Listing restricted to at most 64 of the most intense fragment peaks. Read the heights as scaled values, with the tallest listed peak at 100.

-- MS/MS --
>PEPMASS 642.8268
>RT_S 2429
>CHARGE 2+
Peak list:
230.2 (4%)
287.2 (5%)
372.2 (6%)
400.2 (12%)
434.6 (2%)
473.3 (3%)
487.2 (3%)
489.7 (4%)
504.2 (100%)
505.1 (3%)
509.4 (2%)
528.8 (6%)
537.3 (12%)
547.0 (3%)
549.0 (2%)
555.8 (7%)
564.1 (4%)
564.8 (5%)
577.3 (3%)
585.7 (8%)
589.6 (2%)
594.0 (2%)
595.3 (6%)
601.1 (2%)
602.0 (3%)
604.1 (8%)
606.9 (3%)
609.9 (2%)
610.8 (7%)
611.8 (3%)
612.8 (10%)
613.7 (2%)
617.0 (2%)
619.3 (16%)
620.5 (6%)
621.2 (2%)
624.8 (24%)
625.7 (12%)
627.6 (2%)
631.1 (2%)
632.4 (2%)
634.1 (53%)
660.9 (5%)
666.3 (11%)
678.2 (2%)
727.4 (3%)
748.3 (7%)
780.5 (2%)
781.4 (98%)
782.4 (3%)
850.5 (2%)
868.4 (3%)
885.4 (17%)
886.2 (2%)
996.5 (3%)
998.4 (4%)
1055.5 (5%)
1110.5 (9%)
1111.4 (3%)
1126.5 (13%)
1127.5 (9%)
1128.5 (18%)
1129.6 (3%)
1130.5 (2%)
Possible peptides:
1. (+229.16)-GIHEDSQNR (confidence 99%)
Elemental formula: C49[13C]4H86N17[15N]O19
Monoisotopic mass: 1283.6421 Da
Share of listed intensity explained: 63%
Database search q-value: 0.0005
Observed mass: 1283.639 Da
Peptide ends: one end was not made by the enzyme
Order not shown by the fragments: none
Labelled peaks:
504.2 → y4
781.4 → b5
634.1 → precursor-18(2+)
885.4 → y7
619.3 → y5
400.2 → b2
537.3 → b3
666.3 → b4
1110.5 → b8
748.3 → y6
372.2 → a2
287.2 → b1
998.4 → y8
487.2 → y4-17
868.4 → b6
996.5 → b7
505.1 → y4+i
782.4 → b5+i
1111.4 → b8+i
509.4 → a3
850.5 → b6-18

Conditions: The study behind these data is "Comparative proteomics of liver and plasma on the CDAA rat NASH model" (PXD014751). Biological source: Rattus norvegicus. Sample details: strain: Han Wistar (RjHan:WI); time: 12 weeks on diet; diet: CDAA and CSAA animals mixed in one TMT plex. Proteolytic enzyme: trypsin. Data were collected with CID fragmentation on Orbitrap Fusion Lumos. Fragment m/z values are accurate only to about 0.5.